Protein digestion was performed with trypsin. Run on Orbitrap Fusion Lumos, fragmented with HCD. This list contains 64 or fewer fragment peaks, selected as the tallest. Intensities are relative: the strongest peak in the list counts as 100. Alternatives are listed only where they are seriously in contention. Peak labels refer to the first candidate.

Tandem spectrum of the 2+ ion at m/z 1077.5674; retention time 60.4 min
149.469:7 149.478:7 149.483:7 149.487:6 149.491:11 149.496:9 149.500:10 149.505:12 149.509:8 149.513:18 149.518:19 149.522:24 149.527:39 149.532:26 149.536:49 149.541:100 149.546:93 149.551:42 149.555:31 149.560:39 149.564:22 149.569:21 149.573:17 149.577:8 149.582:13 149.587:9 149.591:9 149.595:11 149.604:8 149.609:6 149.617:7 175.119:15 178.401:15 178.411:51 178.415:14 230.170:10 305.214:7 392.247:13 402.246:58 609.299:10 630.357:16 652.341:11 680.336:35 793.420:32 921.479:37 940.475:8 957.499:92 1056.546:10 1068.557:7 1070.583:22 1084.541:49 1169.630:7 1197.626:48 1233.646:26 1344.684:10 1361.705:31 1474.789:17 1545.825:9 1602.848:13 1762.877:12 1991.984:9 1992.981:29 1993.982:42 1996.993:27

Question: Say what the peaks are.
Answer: 175.119 -> y1, 305.214 -> cleaved tag, 392.247 -> b1, 402.246 -> y3, 609.299 -> b3, 630.357 -> y5, 652.341 -> a4, 680.336 -> b4, 793.420 -> b5, 921.479 -> b6, 940.475 -> y8-NH3, 957.499 -> y8, 1056.546 -> a7, 1068.557 -> prec-H2O^2, 1070.583 -> y9, 1084.541 -> b7, 1169.630 -> a8, 1197.626 -> b8, 1233.646 -> y10, 1344.684 -> y11-NH3, 1361.705 -> y11, 1474.789 -> y12, 1545.825 -> y13, 1602.848 -> y14, 1762.877 -> y15

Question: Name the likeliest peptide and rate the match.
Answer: (tmtpro)-SC(cam)GAIQYIPTELDQVR [99%]

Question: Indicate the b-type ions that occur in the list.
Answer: b1, b3, b4, b5, b6, b7 and b8.